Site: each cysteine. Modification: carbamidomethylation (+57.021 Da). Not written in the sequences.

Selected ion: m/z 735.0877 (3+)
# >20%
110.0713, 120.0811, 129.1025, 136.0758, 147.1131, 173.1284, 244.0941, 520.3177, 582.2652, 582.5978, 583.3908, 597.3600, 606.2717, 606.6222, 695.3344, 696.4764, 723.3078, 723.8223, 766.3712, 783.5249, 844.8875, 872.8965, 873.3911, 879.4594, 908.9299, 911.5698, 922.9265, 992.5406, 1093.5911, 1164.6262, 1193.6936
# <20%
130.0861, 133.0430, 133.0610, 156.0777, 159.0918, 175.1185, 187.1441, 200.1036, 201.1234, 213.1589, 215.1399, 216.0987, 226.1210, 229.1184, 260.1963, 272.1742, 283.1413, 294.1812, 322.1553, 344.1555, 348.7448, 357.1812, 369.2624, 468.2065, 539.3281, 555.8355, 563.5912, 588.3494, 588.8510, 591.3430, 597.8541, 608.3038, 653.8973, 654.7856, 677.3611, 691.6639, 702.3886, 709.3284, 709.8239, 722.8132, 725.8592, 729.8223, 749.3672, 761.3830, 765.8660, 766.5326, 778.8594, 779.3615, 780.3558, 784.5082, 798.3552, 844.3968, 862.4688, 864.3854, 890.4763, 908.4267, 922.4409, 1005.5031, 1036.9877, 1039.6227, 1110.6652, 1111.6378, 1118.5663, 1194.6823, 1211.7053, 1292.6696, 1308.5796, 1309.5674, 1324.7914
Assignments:
- y1, 147.1131
- y2, 294.1812
- y5, 608.3038
- y6, 695.3344
- y7, 766.3712
- y8, 879.4594
- y9, 992.5406
- y10, 1093.5911
- y11, 1164.6262
- y12, 1292.6696
- b3, 369.2624
- b5, 583.3908
- b6, 696.4764
- b6^2+, 348.7448
- b8, 911.5698
- b9, 1039.6227
- b9^2+, 520.3177
- b10, 1110.6652
- b10^2+, 555.8355
- b11, 1211.7053
- b12, 1324.7914
- y1-H2O, 129.1025
- y1-NH3, 130.0861
- b11-H2O, 1193.6936
- b11-NH3, 1194.6823
- b11-H2O^2+, 597.3600
- b11-NH3^2+, 597.8541
- b12-H2O^2+, 653.8973
- internal-VT-CO, 173.1284
- internal-TL-CO, 187.1441
- internal-QA, 200.1036
- internal-VT, 201.1234
- internal-LV, 213.1589
- internal-TL, 215.1399
- internal-SQ, 216.0987
- internal-NE, 244.0941
- internal-SQQ, 344.1555
- F immonium, 120.0811
Suggested sequence: RLVTLISQQATLLASNEAFK, probability 99%
Calculated mass: 2202.2372 Da
Mass error: +1.8 ppm
Backbone bonds with an ion: 13 of 19
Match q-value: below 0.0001
Protein: B-cell receptor-associated protein 31 (Bcap31, Q61335)
Residues: 118-137
Organism: Mus musculus

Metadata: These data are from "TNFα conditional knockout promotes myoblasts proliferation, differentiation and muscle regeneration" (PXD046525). In terms of species, the sample is from Mus musculus. The sample: material: primary myoblasts; genotype: floxed control (Tnf flox); time: 2 days differentiation; extract: cytoplasmic protein fraction. Protein cleavage by trypsin. These are HCD spectra acquired on Orbitrap Exploris 480.